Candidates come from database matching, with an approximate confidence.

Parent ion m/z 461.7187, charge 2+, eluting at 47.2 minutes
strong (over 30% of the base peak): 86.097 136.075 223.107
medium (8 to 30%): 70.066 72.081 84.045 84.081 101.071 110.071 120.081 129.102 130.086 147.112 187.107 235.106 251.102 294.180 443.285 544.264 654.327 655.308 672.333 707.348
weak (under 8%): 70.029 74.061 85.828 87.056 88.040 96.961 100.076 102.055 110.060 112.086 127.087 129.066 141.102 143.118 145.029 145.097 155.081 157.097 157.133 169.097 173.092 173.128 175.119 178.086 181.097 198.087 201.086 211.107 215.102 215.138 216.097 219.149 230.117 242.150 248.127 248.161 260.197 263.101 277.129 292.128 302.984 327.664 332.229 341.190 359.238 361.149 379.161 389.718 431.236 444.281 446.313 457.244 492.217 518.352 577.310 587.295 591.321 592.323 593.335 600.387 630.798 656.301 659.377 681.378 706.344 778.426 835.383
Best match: SYQSYFK
Assignment confidence: confident
Close rivals: none
PTMs: none
Theoretical neutral mass: 921.4232 Da
Explained intensity: 52%
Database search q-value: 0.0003
Observed mass: 921.423 Da
Residues whose order the peaks leave open: S1-Y2
Peak labels: 147.11: y_1+, 294.18: y_2+, 457.24: y_3+, 672.33: y_5+, 251.10: b_2+, 379.16: b_3+, 129.10: y_1-H2O+, 130.09: y_1-NH3+, 654.33: y_5-H2O+, 655.31: y_5-NH3+, 327.66: y_5-H2O++, 361.15: b_3-H2O+, 223.11: a_2+, 198.09: internal-QS-H2O, 216.10: internal-QS, 292.13: internal-YQ, 84.05: imm(Q-NH3), 84.08: imm(K-NH3), 101.07: imm(Q), 120.08: imm(F), 136.08: imm(Y)

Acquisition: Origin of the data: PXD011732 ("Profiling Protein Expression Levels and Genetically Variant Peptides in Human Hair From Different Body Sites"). Source species: Homo sapiens. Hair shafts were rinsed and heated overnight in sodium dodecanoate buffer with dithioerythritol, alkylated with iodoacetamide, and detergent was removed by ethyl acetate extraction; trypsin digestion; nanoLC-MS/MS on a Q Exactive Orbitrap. Digest: trypsin. Recorded with HCD fragmentation (instrument: Q Exactive).